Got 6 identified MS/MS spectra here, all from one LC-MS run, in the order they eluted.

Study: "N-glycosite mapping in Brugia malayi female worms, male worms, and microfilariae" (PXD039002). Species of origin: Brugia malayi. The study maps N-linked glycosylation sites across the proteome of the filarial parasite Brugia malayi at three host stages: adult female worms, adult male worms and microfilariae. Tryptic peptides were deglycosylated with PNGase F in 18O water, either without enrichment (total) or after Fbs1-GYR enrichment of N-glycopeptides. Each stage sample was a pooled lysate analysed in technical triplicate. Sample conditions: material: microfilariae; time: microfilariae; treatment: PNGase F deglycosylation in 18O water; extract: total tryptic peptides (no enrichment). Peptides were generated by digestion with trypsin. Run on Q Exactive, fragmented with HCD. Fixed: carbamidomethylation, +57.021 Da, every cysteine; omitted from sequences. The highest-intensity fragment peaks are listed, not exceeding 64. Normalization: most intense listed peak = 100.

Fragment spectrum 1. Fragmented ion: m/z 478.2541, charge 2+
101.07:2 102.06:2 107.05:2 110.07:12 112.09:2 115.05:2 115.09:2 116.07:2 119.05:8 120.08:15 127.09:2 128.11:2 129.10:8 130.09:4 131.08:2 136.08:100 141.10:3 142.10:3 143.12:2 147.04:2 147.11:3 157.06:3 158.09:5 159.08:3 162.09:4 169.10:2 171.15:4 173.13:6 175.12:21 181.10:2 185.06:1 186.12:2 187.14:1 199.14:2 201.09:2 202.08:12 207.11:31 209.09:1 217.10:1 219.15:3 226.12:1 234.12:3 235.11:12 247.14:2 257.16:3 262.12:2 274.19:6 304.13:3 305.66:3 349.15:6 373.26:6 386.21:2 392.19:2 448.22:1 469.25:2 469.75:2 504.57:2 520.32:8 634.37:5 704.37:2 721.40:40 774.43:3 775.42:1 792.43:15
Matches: {"YASNFVVR": "99%"}
Molecular formula: C44H66N12O12; Calculated mass: 954.4923 Da; Matched intensity: 76%; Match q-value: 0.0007; Protein match: Bm7103 (Bma-hrpf-2.1, A0A0I9N7L0); Protein positions: 85-92; Protein's organism: Brugia malayi; Order taken from the database: none
Matched peaks:
101.07 2 n/a
102.06 2 n/a
107.05 2 n/a
110.07 12 n/a
112.09 2 imm(R-NH3)
115.05 2 n/a
115.09 2 n/a
116.07 2 n/a
119.05 8 n/a
120.08 15 imm(F)
127.09 2 n/a
128.11 2 n/a
129.10 8 n/a
130.09 4 n/a
131.08 2 AS-CO internal
136.08 100 imm(Y)
141.10 3 n/a
142.10 3 n/a
143.12 2 n/a
147.04 2 n/a
147.11 3 n/a
157.06 3 n/a
158.09 5 y1-NH3
159.08 3 AS internal
162.09 4 n/a
169.10 2 n/a
171.15 4 VV-CO internal
173.13 6 n/a
175.12 21 y1
181.10 2 n/a
185.06 1 n/a
186.12 2 n/a
187.14 1 n/a
199.14 2 VV internal
201.09 2 n/a
202.08 12 SN internal
207.11 31 a2
209.09 1 n/a
217.10 1 b2-H2O
219.15 3 FV-CO internal
226.12 1 n/a
234.12 3 NF-CO internal
235.11 12 b2
247.14 2 FV internal
257.16 3 y2-NH3
262.12 2 NF internal
274.19 6 y2
304.13 3 b3-H2O
305.66 3 n/a
349.15 6 SNF internal
373.26 6 y3
386.21 2 n/a
392.19 2 n/a
448.22 1 SNFV internal
469.25 2 precursor-H2O++
469.75 2 n/a
504.57 2 n/a
520.32 8 y4
634.37 5 y5
704.37 2 y6-NH3
721.40 40 y6
774.43 3 y7-H2O
775.42 1 n/a
792.43 15 y7

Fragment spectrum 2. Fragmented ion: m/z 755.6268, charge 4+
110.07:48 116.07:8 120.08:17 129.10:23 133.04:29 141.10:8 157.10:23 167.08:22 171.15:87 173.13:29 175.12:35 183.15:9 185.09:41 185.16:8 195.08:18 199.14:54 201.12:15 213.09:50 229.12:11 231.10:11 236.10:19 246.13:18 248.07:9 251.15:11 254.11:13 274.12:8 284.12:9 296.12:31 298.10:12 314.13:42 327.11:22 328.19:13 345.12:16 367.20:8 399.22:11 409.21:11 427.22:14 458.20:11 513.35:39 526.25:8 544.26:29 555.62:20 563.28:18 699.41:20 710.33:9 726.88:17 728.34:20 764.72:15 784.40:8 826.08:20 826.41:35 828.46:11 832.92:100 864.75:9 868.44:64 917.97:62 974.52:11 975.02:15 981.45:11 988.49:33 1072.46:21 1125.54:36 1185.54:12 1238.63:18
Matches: {"VVETDPSPSCIVAPDTIIHCEGEPIKR": "99%"}
Molecular formula: C129H211N35O44S2; Calculated mass: 3018.4791 Da; Matched intensity: 86%; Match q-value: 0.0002; Protein match: vesicle-fusing ATPase (Bm1994, A0A0J9XXY9); Protein positions: 171-197; Protein's organism: Brugia malayi; Order taken from the database: T4-D5, P6-S7, P8-C10, T16-I17, G22-E23, P24-K26
Matched peaks:
110.07 48 imm(H)
116.07 8 n/a
120.08 17 n/a
129.10 23 n/a
133.04 29 imm(C(cam))
141.10 8 n/a
157.10 23 PS-CO internal
167.08 22 PS-H2O internal
171.15 87 a2
173.13 29 n/a
175.12 35 y1
183.15 9 n/a
185.09 41 PS internal
185.16 8 n/a
195.08 18 n/a
199.14 54 b2
201.12 15 VE-CO internal
213.09 50 DP internal
229.12 11 VE internal
231.10 11 ET internal
236.10 19 n/a
246.13 18 CI-CO internal
248.07 9 SC internal
251.15 11 IH internal
254.11 13 n/a
274.12 8 CI internal
284.12 9 APD internal
296.12 31 TDP-H2O internal
298.10 12 HC internal
314.13 42 TDP internal
327.11 22 PSC-H2O internal
328.19 13 b3
345.12 16 PSC internal
367.20 8 n/a
399.22 11 n/a
409.21 11 n/a
427.22 14 PDTI internal
458.20 11 PSCI internal
513.35 39 y4
526.25 8 b5-H2O
544.26 29 b5
555.62 20 y14+++
563.28 18 y9++
699.41 20 y6
710.33 9 b7-H2O
726.88 17 y12++
728.34 20 b7
764.72 15 y20+++
784.40 8 y13++
826.08 20 y22+++
826.41 35 y22+++ iso1
828.46 11 y7
832.92 100 y14++
864.75 9 n/a
868.44 64 y15++
917.97 62 y16++
974.52 11 y17++
975.02 15 y17++ iso1
981.45 11 n/a
988.49 33 y8
1072.46 21 b10
1125.54 36 y9
1185.54 12 b11
1238.63 18 y10

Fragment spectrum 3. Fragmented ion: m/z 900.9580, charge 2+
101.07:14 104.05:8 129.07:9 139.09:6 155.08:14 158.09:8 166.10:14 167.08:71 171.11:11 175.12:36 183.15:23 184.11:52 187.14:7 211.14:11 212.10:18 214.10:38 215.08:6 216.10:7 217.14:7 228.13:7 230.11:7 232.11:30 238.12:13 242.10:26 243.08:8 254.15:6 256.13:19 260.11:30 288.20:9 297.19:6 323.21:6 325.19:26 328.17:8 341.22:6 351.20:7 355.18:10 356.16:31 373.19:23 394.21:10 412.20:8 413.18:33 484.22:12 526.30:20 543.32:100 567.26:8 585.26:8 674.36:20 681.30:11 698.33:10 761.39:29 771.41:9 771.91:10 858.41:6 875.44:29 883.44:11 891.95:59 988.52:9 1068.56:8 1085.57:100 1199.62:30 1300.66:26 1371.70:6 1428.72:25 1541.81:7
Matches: {"QMLGATNPLNSMPGTIR": "99%"}
Molecular formula: C75H129N23O24S2; Calculated mass: 1799.9022 Da; Matched intensity: 82%; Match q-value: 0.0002; Order taken from the database: Q1-M2, P13-T15
Matched peaks:
101.07 14 a1
104.05 8 imm(M)
129.07 9 GA internal
139.09 6 n/a
155.08 14 PG internal
158.09 8 y1-NH3
166.10 14 n/a
167.08 71 n/a
171.11 11 LG internal
175.12 36 y1
183.15 23 PL-CO internal
184.11 52 NP-CO internal
187.14 7 n/a
211.14 11 PL internal
212.10 18 NP internal
214.10 38 n/a
215.08 6 n/a
216.10 7 TN internal
217.14 7 n/a
228.13 7 LN internal
230.11 7 GAT internal
232.11 30 a2
238.12 13 PGT-H2O internal
242.10 26 b2-H2O
243.08 8 b2-NH3
254.15 6 n/a
256.13 19 PGT internal
260.11 30 b2
288.20 9 y2
297.19 6 n/a
323.21 6 n/a
325.19 26 NPL internal
328.17 8 n/a
341.22 6 n/a
351.20 7 n/a
355.18 10 b3-H2O
356.16 31 b3-NH3
373.19 23 b3
394.21 10 n/a
412.20 8 b4-H2O
413.18 33 b4-NH3
484.22 12 b5-NH3
526.30 20 y5-NH3
543.32 100 y5
567.26 8 n/a
585.26 8 b6-NH3
674.36 20 y6
681.30 11 n/a
698.33 10 b7-H2O
761.39 29 y7
771.41 9 y15++
771.91 10 y15++ iso1
858.41 6 y8-NH3
875.44 29 y8
883.44 11 n/a
891.95 59 precursor-H2O++
988.52 9 y9
1068.56 8 y10-NH3
1085.57 100 y10
1199.62 30 y11
1300.66 26 y12
1371.70 6 y13
1428.72 25 y14
1541.81 7 y15

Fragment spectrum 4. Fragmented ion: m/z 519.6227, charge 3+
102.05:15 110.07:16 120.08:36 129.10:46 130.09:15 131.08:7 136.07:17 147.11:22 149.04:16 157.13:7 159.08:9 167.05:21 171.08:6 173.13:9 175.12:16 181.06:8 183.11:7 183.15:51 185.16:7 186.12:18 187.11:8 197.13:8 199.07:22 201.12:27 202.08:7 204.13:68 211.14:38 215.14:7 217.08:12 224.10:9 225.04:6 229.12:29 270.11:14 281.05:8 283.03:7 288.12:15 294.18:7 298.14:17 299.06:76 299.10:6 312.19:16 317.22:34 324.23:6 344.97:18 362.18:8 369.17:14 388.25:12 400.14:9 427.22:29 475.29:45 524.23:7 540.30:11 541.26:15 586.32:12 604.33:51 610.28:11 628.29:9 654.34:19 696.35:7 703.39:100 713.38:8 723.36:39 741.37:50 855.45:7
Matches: {"IPITDNSIVESALGK": "99%"}
Molecular formula: C68H117N17O24; Calculated mass: 1555.8457 Da; Matched intensity: 72%; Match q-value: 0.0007; Protein match: Large ribosomal subunit protein uL30 (bma-rpl-7, A0A0I9N3I6); Protein positions: 168-182; Protein's organism: Brugia malayi; Order taken from the database: I1-P2, T4-D5
Matched peaks:
102.05 15 imm(E)
110.07 16 n/a
120.08 36 n/a
129.10 46 y1-H2O
130.09 15 y1-NH3
131.08 7 SA-CO internal
136.07 17 n/a
147.11 22 y1
149.04 16 n/a
157.13 7 n/a
159.08 9 SA internal
167.05 21 n/a
171.08 6 n/a
173.13 9 SI-CO internal
175.12 16 n/a
181.06 8 n/a
183.11 7 SI-H2O internal
183.15 51 a2
185.16 7 n/a
186.12 18 y2-H2O
187.11 8 y2-NH3
197.13 8 IT-H2O internal
199.07 22 TD-H2O internal
201.12 27 SI internal
202.08 7 NS internal
204.13 68 y2
211.14 38 b2
215.14 7 IT internal
217.08 12 TD internal
224.10 9 n/a
225.04 6 n/a
229.12 29 VE internal
270.11 14 ESA-H2O internal
281.05 8 n/a
283.03 7 n/a
288.12 15 ESA internal
294.18 7 PIT-H2O internal
298.14 17 n/a
299.06 76 n/a
299.10 6 n/a
312.19 16 PIT internal
317.22 34 y3
324.23 6 b3
344.97 18 n/a
362.18 8 n/a
369.17 14 n/a
388.25 12 y4
400.14 9 n/a
427.22 29 PITD internal
475.29 45 y5
524.23 7 n/a
540.30 11 b5
541.26 15 PITDN internal
586.32 12 y6-H2O
604.33 51 y6
610.28 11 n/a
628.29 9 PITDNS internal
654.34 19 b6
696.35 7 n/a
703.39 100 y7
713.38 8 y14-H2O++
723.36 39 b7-H2O
741.37 50 b7
855.45 7 n/a

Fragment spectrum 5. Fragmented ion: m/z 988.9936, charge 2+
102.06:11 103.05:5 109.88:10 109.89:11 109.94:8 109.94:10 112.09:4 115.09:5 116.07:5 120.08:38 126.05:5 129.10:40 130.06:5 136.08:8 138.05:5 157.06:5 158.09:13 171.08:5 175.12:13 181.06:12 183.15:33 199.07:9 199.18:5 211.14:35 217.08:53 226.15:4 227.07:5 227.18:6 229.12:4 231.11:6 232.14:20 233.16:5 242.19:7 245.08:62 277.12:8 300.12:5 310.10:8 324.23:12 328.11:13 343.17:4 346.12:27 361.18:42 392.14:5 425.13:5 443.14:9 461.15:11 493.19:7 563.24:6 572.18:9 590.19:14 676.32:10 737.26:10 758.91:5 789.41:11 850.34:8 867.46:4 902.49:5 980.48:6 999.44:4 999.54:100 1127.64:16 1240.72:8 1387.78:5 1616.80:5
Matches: {"DETDEFLKPIILSDEGR": "99%"}
Molecular formula: C86H137N21O32; Calculated mass: 1975.9739 Da; Matched intensity: 78%; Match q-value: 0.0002; Order taken from the database: D1-E2, S13-D14
Matched peaks:
102.06 11 imm(E)
103.05 5 n/a
109.88 10 n/a
109.89 11 n/a
109.94 8 n/a
109.94 10 n/a
112.09 4 imm(R-NH3)
115.09 5 n/a
116.07 5 n/a
120.08 38 imm(F)
126.05 5 n/a
129.10 40 n/a
130.06 5 n/a
136.08 8 n/a
138.05 5 n/a
157.06 5 n/a
158.09 13 y1-NH3
171.08 5 n/a
175.12 13 y1
181.06 12 n/a
183.15 33 PI-CO internal
199.07 9 n/a
199.18 5 II-CO internal
211.14 35 PI internal
217.08 53 a2
226.15 4 KP internal
227.07 5 b2-H2O
227.18 6 II internal
229.12 4 n/a
231.11 6 n/a
232.14 20 y2
233.16 5 n/a
242.19 7 LK internal
245.08 62 b2
277.12 8 EF internal
300.12 5 n/a
310.10 8 n/a
324.23 12 PII internal
328.11 13 b3-H2O
343.17 4 y3-H2O
346.12 27 b3
361.18 42 y3
392.14 5 DEF internal
425.13 5 n/a
443.14 9 b4-H2O
461.15 11 b4
493.19 7 TDEF internal
563.24 6 y5
572.18 9 b5-H2O
590.19 14 b5
676.32 10 y6
737.26 10 b6
758.91 5 y13++
789.41 11 y7
850.34 8 b7
867.46 4 n/a
902.49 5 y8
980.48 6 precursor-NH3++
999.44 4 n/a
999.54 100 y9
1127.64 16 y10
1240.72 8 y11
1387.78 5 y12
1616.80 5 b14

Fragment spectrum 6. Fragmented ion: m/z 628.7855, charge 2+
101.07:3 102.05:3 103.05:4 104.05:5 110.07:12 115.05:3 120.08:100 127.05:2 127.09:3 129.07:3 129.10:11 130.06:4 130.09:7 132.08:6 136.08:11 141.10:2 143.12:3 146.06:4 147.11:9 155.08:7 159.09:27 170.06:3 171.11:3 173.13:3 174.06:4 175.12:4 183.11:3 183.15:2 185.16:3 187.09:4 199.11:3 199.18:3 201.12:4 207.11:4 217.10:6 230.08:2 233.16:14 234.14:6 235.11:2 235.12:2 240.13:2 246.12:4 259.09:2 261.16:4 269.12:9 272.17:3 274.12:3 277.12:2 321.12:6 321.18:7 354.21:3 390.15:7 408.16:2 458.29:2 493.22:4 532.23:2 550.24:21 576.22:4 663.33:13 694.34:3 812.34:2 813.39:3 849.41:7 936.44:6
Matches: {"[+42.0106]-MFSWIGGDSSK": "99%"}
Molecular formula: C56H81N13O18S; Calculated mass: 1255.5543 Da; Matched intensity: 67%; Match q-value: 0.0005; Protein match: BMA-RME-1, isoform a (Bma-rme-1, A0A1P6C784); Protein positions: 1-11; Protein's organism: Brugia malayi; Order taken from the database: G7-D8
Matched peaks:
101.07 3 n/a
102.05 3 n/a
103.05 4 n/a
104.05 5 imm(M)
110.07 12 n/a
115.05 3 GG internal
120.08 100 imm(F)
127.05 2 n/a
127.09 3 n/a
129.07 3 n/a
129.10 11 y1-H2O
130.06 4 n/a
130.09 7 y1-NH3
132.08 6 n/a
136.08 11 n/a
141.10 2 n/a
143.12 3 IG-CO internal
146.06 4 a1
147.11 9 y1
155.08 7 n/a
159.09 27 imm(W)
170.06 3 n/a
171.11 3 IG internal
173.13 3 n/a
174.06 4 b1
175.12 4 n/a
183.11 3 n/a
183.15 2 n/a
185.16 3 n/a
187.09 4 n/a
199.11 3 n/a
199.18 3 n/a
201.12 4 n/a
207.11 4 FS-CO internal
217.10 6 FS-H2O internal
230.08 2 GGD internal
233.16 14 n/a
234.14 6 y2
235.11 2 FS internal
235.12 2 n/a
240.13 2 n/a
246.12 4 SW-CO internal
259.09 2 n/a
261.16 4 n/a
269.12 9 n/a
272.17 3 n/a
274.12 3 SW internal
277.12 2 n/a
321.12 6 b2
321.18 7 y3
354.21 3 n/a
390.15 7 b3-H2O
408.16 2 b3
458.29 2 n/a
493.22 4 y5
532.23 2 y6-H2O
550.24 21 y6
576.22 4 b4-H2O
663.33 13 y7
694.34 3 n/a
812.34 2 n/a
813.39 3 n/a
849.41 7 y8
936.44 6 y9